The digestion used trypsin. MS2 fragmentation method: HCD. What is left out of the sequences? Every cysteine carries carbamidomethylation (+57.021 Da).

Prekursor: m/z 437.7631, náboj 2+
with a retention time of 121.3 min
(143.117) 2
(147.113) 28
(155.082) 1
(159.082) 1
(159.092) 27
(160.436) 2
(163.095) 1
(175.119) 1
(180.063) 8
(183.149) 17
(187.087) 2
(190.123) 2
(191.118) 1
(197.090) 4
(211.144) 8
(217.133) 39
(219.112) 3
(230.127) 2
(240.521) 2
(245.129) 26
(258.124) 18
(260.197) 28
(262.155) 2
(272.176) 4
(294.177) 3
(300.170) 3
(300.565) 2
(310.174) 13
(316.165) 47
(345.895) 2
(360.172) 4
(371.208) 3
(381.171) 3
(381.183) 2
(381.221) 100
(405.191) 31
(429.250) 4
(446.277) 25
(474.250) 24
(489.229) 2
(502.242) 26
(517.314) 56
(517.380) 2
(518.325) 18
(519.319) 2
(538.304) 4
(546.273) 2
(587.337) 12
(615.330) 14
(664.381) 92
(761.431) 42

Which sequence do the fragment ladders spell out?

At charge 2+, a precursor m/z of 437.7631 gives a neutral mass of 873.512 Da.

Start at 19.018 (water plus a proton) and follow the y series from the C-terminus:
y1 147.113: +128.095 = K
y2 260.197: +113.084 = L/I
y3 446.277: +186.080 = W
y4 517.314: +71.037 = A
y5 664.381: +147.067 = F
y6 761.431: +97.050 = P
MH+ exceeds the last y ion by 113.09, corresponding to L/I

Start at 1.007 (a proton) and follow the b series from the N-terminus:
b2 211.144: +210.137 = maybe L/I + P; order not shown
b4 429.250: +218.106 = maybe A + F; order not shown
b5 615.330: +186.080 = W
MH+ - H2O - last b ion: 241.18 = maybe K + L/I; order not shown

Answer: the peptide is LPFAWLK, with calculated mass 873.511 Da. Telling L from I takes more than these masses.

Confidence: 99%
Peak annotations:
m/z 147.11: y1
m/z 159.09: imm(W)
m/z 183.15: a2
m/z 191.12: internal FA-28
m/z 211.14: b2
m/z 217.13: internal PF-28
m/z 219.11: internal FA
m/z 230.13: internal AW-28
m/z 245.13: internal PF
m/z 258.12: internal AW
m/z 260.20: y2
m/z 272.18: internal WL-28
m/z 300.17: internal WL
m/z 316.17: internal PFA
m/z 371.21: internal AWL
m/z 381.22: y6^2+
m/z 405.19: internal FAW
m/z 429.25: b4
m/z 446.28: y3
m/z 502.24: internal PFAW
m/z 517.31: y4
m/z 587.34: a5
m/z 615.33: b5
m/z 664.38: y5
m/z 761.43: y6